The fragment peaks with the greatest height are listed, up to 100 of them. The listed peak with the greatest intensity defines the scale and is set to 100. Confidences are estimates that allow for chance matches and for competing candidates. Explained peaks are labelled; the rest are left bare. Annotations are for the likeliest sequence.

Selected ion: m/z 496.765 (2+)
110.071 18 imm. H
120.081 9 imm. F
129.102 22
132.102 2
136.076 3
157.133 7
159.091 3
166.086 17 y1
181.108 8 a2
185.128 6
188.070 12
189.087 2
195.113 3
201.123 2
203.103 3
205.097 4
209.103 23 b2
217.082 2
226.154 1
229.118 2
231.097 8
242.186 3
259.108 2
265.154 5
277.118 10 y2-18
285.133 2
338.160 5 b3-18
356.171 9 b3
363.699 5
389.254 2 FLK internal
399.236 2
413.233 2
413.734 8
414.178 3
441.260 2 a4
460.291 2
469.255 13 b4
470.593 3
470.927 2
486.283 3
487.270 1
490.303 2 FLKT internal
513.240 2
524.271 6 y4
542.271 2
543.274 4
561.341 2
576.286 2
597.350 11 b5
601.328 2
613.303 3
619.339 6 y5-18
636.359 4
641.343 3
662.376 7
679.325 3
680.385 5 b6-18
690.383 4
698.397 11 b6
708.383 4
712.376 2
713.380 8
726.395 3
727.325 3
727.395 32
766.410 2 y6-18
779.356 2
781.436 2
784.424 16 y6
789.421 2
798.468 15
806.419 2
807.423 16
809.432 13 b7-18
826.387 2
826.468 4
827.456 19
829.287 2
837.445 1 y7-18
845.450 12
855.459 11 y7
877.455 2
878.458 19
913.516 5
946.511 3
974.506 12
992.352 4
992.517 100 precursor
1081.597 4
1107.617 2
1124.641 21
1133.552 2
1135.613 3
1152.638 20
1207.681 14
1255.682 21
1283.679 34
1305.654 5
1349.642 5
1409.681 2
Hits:
#1 HAFLKTEF, 0.99
Modified residues: none; Chemical formula: C48H69N11O12; Calculated monoisotopic mass: 991.5127 Da; Bond coverage: 7 of 7; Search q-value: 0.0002; Species: Homo sapiens; Residues whose order the peaks leave open: none
Likely interfering peptide: LAKFHEVF/2 at m/z 495.77, with 185.128 b2, 265.154 y2, 460.291 b4, 726.395 b6, 806.419 y6, 877.455 y7

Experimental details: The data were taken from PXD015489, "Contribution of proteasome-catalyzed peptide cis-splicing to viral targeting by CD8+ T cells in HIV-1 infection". The material is from Homo sapiens. Sample details: strain: C8166; material: T cell line cells; treatment: uninfected; extract: HLA class I-bound peptides (W6/32 immunoprecipitation). Proteolytic digestion was not part of the sample preparation. Instrument of acquisition: Orbitrap Fusion Lumos.